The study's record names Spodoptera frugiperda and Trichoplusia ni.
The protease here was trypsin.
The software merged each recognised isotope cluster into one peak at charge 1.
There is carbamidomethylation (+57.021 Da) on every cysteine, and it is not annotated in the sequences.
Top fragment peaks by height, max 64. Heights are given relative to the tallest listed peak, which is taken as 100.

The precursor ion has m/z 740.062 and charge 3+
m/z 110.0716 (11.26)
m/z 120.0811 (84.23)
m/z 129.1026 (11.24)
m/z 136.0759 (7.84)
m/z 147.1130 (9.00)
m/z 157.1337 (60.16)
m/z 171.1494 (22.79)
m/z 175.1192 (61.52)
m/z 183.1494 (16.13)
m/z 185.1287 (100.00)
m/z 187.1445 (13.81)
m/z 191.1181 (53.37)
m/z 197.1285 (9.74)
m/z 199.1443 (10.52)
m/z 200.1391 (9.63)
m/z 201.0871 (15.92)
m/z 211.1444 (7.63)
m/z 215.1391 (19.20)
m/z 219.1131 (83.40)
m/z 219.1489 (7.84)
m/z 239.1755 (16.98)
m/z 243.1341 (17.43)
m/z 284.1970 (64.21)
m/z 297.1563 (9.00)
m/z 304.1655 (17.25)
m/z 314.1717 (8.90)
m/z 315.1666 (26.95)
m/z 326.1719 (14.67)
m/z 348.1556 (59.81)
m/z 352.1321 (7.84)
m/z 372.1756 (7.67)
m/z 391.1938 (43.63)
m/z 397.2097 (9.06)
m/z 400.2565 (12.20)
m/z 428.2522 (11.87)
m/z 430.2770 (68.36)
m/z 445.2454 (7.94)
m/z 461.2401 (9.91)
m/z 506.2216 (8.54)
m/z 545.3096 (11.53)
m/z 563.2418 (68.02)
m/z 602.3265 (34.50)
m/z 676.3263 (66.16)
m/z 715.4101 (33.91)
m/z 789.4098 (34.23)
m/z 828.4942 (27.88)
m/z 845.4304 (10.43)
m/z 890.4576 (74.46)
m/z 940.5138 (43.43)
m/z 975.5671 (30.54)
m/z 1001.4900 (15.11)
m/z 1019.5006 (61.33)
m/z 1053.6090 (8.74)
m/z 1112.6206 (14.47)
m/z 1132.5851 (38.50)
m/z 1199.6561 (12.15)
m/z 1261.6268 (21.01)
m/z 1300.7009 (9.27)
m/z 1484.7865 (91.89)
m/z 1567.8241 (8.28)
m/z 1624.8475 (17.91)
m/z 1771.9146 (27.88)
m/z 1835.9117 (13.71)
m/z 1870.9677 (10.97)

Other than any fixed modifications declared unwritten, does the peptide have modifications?
Yes. On the peptide: oxidation on M7 and deamidation on N17.

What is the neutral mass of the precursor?
Mass (neutral) 2217.164 Da, computed as (m/z − 1.00728) × 3.

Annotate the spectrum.
y1 (175.1192); y4 (430.2770); y5 (545.3096); y6 (602.3265); y7 (715.4101); y8 (828.4942); y9 (975.5671); y10 (1112.6206); y11 (1199.6561); y12 (1300.7009); y14 (1484.7865); y17 (1835.9117); b2 (185.1287); b3 (284.1970); y15-CH4SO (1567.8241); y16-CH4SO (1624.8475); y17-CH4SO (1771.9146); a2 (157.1337); internal VV-CO (171.1494); internal VV (199.1443); internal VFG (304.1655); internal FGM[Oxidation] (352.1321); imm. H (110.0716); imm. F (120.0811)

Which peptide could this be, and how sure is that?
1) ALVVFGM[Oxidation]PSTSHFILGN[Deamidated]GVVR - high, 98%

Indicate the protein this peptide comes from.
LOW QUALITY PROTEIN: uncharacterized protein LOC118277900 (LOC118277900, A0A9R0DYU8, Spodoptera frugiperda), residues 541 to 561.

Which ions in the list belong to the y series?
y1, y4, y5, y6, y7, y8, y9, y10, y11, y12, y14 and y17.